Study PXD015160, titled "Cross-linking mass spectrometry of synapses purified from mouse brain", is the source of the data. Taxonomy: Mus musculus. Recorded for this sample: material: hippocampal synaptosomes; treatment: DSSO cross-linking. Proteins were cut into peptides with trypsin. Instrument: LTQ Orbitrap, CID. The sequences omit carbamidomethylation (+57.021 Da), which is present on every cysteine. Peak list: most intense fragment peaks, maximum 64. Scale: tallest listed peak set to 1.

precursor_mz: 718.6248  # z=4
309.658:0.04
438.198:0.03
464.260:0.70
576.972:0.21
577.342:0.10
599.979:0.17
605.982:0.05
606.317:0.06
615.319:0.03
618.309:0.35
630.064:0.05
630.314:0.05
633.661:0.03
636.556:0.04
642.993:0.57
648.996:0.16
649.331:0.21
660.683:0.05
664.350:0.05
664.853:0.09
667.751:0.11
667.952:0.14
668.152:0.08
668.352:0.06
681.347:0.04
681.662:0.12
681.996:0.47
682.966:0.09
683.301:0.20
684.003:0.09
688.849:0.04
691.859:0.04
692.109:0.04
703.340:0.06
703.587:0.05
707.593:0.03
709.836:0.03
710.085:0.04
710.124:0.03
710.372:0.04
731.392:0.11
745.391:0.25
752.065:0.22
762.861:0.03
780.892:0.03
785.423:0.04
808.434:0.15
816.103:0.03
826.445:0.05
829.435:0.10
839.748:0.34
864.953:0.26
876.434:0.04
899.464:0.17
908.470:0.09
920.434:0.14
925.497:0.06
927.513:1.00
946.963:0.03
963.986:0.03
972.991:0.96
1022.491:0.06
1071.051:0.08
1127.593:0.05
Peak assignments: y6²⁺ = 309.658 | y9²⁺ = 464.260 | b17³⁺ = 576.972 | b18³⁺ = 605.982 | b18³⁺ M+1 = 606.317 | y6 = 618.309 | b19³⁺ = 648.996 | b19³⁺ M+1 = 649.331 | b20³⁺ = 681.347 | b13²⁺ = 688.849 | y14²⁺ = 691.859 | y7 = 731.392 | b14²⁺ = 745.391 | b22³⁺ = 752.065 | b16²⁺ = 829.435 | b17²⁺ = 864.953 | b18-H2O²⁺ = 899.464 | b18²⁺ = 908.470 | y9 = 927.513 | b19-H2O²⁺ = 963.986 | b19²⁺ = 972.991 | b21²⁺ = 1071.051 | b22²⁺ = 1127.593
What it could be:
1. RRGSGSVDETLFALPAASEPVIPSSAEK - 90%
Mods: none
Chemical formula: C124H203N35O43
Calculated monoisotopic mass: 2870.4774 Da
Explained intensity: 57%
Cleavages seen: 9 of 27
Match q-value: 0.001
Taxon: Mus musculus